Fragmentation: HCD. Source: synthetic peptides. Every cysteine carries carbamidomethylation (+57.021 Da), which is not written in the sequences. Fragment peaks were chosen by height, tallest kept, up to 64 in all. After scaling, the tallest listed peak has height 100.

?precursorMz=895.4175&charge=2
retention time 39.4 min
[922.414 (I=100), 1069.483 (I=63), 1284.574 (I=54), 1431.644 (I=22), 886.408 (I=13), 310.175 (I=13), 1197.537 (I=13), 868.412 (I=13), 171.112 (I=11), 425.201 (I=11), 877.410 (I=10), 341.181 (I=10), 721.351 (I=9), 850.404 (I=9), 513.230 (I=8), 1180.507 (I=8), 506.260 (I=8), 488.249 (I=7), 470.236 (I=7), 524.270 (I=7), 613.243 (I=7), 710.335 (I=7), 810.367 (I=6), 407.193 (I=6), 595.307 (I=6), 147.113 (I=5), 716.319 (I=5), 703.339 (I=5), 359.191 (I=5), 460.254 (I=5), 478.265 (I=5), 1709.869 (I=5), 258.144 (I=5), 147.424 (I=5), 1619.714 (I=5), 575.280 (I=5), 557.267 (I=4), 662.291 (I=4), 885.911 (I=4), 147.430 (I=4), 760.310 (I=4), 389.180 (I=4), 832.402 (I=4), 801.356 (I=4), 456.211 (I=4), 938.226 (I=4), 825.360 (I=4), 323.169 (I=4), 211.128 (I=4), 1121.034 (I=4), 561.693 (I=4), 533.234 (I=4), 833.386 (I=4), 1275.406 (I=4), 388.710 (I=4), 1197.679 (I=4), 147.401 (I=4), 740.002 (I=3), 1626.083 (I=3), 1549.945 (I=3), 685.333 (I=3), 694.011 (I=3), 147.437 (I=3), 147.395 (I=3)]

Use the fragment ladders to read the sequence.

Neutral mass 1788.820 Da (precursor m/z 895.4175, 2+).

y ions, from the C-terminus, starting at water plus a proton (19.018):
y1 147.113: +128.095 = K
y2 310.175: +163.062 = Y
y3 425.201: +115.026 = D
y4 524.270: +99.069 = V
y5 595.307: +71.037 = A
y6 710.335: +115.028 = D
y7 825.360: +115.025 = D
y8 922.414: +97.054 = P
y9 1069.483: +147.069 = F
y10 1197.537: +128.054 = Q
y11 1284.574: +87.037 = S
y12 1431.644: +147.070 = F
y14 1619.714: +188.070 = possibly G + M, or S + T (order not shown)
Gap from the last y ion to MH+: 170.11 = possibly A + V, or G + L/I (order not shown)

From the N-terminus, the b series, with one proton (1.007) as its origin:
b2 171.112: +170.105 = possibly A + V, or G + L/I (order not shown)
b3 258.144: +87.032 = S
b4 359.191: +101.047 = T
b5 506.260: +147.069 = F
b7 721.351: +215.091 = possibly N + T, or Q + S (order not shown)
b8 868.412: +147.061 = F

Combined: {170.105}STFSQFPDDAVDYK. These steps give only the mass of each gap.

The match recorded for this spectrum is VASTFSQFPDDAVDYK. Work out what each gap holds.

The gap of 170.105 is VA, calculated 170.106.
Whole peptide: calculated 1788.821 Da, measured 1788.820.

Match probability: 99%
Interpreted peaks:
  147.113 y1
  171.112 b2
  258.144 b3
  310.175 y2
  341.181 b4-H2O
  359.191 b4
  407.193 y3-H2O
  425.201 y3
  478.265 a5
  488.249 b5-H2O
  506.260 b5
  524.270 y4
  575.280 b6-H2O
  595.307 y5
  613.243 PDDAVD internal
  703.339 b7-H2O
  710.335 y6
  716.319 y12++
  721.351 b7
  801.356 y14-H2O++
  810.367 y14++
  825.360 y7
  850.404 b8-H2O
  868.412 b8
  886.408 p-H2O++
  922.414 y8
  1069.483 y9
  1180.507 y10-NH3
  1197.537 y10
  1284.574 y11
  1431.644 y12
  1619.714 y14